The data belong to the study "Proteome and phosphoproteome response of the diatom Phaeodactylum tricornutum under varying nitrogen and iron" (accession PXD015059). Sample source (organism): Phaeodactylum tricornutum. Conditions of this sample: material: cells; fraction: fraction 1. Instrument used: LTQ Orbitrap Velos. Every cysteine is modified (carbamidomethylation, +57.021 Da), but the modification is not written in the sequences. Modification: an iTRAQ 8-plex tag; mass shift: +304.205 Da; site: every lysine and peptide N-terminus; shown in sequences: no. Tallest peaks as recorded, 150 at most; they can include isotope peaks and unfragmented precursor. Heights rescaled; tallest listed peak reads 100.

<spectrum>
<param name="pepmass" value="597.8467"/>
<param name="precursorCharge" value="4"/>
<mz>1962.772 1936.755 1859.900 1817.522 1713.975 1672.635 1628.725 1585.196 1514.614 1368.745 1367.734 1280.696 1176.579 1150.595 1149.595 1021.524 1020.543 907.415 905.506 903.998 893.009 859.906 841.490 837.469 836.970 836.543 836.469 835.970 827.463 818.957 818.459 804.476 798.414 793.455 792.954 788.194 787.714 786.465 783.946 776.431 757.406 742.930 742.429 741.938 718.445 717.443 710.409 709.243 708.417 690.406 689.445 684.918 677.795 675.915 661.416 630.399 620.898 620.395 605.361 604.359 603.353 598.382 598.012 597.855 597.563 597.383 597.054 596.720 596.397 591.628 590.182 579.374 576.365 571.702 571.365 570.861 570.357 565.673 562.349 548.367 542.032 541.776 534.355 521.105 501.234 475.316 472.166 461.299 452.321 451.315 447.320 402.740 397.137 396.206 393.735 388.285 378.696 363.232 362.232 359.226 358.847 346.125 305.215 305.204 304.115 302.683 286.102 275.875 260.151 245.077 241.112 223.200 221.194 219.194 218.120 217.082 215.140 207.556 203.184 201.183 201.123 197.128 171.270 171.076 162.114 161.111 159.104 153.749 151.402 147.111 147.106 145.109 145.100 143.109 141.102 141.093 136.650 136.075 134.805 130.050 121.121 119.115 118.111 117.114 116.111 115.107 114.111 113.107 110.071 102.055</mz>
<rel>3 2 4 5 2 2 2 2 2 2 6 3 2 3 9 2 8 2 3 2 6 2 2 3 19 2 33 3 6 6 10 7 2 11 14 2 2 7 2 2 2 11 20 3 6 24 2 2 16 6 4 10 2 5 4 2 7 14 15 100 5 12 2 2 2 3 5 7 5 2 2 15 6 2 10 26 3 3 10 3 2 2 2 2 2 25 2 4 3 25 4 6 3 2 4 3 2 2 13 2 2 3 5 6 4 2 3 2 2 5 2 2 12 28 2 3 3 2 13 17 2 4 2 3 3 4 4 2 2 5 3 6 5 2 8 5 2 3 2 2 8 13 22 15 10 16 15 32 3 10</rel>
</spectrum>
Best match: GLEISTDEVKEQK - 0.99
Calculated mass: 2387.3676 Da; Error: -4.1 ppm; Order taken from the database: none
Labelled peaks: 102.055 is E immonium, 113.107 is reporter ion, 114.111 is reporter ion, 115.107 is reporter ion, 116.111 is reporter ion, 117.114 is reporter ion, 118.111 is reporter ion, 119.115 is reporter ion, 121.121 is reporter ion, 201.123 is internal IS, 217.082 is internal TD, 245.077 is internal DE, 286.102 is internal STD-18, 304.115 is internal STD, 305.215 is tag ion, 346.125 is internal TDE, 362.232 is b(1), 363.232 is b(1)+i, 447.320 is a(2), 451.315 is y(1), 452.321 is y(1)+i, 475.316 is b(2), 562.349 is y(2)-17, 570.861 is y(4)^2, 571.365 is y(4)^2+i, 576.365 is a(3), 579.374 is y(2), 597.855 is precursor^4, 604.359 is b(3), 605.361 is b(3)+i, 620.395 is y(5)^2, 620.898 is y(5)^2+i, 661.416 is internal EVK, 675.915 is y(6)-18^2, 684.918 is y(6)^2, 689.445 is a(4), 690.406 is y(3)-18, 708.417 is y(3), 717.443 is b(4), 718.445 is b(4)+i, 742.429 is y(7)^2, 742.930 is y(7)^2+i, 776.431 is internal DEVK, 783.946 is y(8)-18^2, 786.465 is b(5)-18, 792.954 is y(8)^2, 793.455 is y(8)^2+i, 804.476 is b(5), 827.463 is y(9)-18^2, 836.469 is y(9)^2, 836.970 is y(9)^2+i, 837.469 is y(9)^2+2i, 893.009 is y(10)^2, 1020.543 is b(7), 1149.595 is b(8), 1150.595 is b(8)+i